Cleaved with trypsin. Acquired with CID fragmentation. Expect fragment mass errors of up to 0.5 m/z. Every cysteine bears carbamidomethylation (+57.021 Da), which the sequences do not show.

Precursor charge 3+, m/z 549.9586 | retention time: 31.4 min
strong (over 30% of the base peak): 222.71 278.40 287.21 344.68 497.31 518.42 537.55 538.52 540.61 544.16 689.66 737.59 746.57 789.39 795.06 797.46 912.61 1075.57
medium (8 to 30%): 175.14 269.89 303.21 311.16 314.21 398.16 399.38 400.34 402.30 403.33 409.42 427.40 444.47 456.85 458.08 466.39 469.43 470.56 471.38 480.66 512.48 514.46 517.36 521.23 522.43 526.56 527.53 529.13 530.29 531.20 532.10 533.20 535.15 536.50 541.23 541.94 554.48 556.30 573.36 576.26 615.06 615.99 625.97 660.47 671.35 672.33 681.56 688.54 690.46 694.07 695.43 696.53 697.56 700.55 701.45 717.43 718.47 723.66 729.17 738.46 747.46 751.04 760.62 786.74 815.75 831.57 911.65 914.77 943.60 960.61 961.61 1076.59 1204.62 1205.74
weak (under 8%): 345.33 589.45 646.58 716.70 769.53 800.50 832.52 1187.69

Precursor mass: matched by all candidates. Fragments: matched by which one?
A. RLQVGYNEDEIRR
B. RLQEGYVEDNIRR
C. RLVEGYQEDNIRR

Answer: A

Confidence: confident, 99%
Peaks accounted for:
- 175.14: y(1)
- 222.71: y(3)++
- 287.21: y(4)++
- 314.21: y(2)-NH3
- 344.68: y(5)++
- 409.42: y(6)++
- 444.47: y(3)
- 466.39: y(7)++
- 497.31: b(4)
- 538.52: b(9)++
- 544.16: parent-H2O+++
- 556.30: y(4)-NH3
- 573.36: y(4)
- 576.26: y(9)++
- 625.97: y(10)++
- 671.35: y(5)-NH3
- 672.33: y(5)-NH3 iso1
- 688.54: y(5)
- 689.66: y(11)++
- 717.43: b(6)
- 718.47: b(6) iso1
- 737.59: b(12)++
- 746.57: y(12)++
- 800.50: y(6)-NH3
- 1075.57: b(9)
- 1076.59: b(9) iso1
- 1187.69: b(10)-NH3
- 1204.62: b(10)
- 1205.74: b(10) iso1